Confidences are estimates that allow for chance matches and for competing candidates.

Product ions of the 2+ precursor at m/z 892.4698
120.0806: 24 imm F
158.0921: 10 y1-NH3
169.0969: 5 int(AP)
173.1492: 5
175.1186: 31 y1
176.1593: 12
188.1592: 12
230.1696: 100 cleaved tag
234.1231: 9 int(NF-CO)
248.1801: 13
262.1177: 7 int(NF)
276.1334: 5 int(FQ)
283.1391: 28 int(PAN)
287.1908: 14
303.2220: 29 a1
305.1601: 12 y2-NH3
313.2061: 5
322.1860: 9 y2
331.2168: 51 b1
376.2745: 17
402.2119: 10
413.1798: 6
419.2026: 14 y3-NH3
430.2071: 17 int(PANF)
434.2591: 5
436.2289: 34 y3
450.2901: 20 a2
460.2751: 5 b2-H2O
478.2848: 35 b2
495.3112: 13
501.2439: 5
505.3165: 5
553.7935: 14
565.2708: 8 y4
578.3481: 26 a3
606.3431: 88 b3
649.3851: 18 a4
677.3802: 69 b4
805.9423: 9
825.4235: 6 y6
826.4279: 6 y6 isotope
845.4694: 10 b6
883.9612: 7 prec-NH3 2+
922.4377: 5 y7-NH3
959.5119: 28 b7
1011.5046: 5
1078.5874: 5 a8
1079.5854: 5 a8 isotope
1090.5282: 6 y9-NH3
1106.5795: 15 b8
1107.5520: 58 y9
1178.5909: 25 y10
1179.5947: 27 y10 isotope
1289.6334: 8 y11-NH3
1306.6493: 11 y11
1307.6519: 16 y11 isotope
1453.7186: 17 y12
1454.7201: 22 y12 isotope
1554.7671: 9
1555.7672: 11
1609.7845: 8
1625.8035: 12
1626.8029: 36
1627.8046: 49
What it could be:
1. (+229.16)-TFQAPANFIENFR: 99%
PTMs: a TMT 6/10/11-plex tag on the N-terminus
Elemental formula: C80[13C]4H123N20[15N]O22
Cleavages seen: 11 of 12
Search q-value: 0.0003
Organism: Drosophila melanogaster
Residues whose order the peaks leave open: P5-A6

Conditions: The material is from Drosophila melanogaster. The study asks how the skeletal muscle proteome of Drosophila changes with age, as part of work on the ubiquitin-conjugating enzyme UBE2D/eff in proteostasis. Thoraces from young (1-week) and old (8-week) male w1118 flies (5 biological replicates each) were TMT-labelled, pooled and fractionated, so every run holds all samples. Thoraces (50 per sample) homogenised in 8 M urea, LysC/trypsin digestion, TMT 10-plex labelling, pooled, basic pH reverse-phase fractionation, acidic pH C18 nanoLC-MS/MS on Orbitrap Fusion, data-dependent HCD. Recorded for this sample: run type: fraction series; strain: w1118; material: thorax (skeletal muscle), male; mixed conditions: age 1 week and 8 weeks; fraction: 3. The proteins were cleaved with trypsin. The measurements used Orbitrap Fusion as the mass spectrometer and HCD for fragmentation.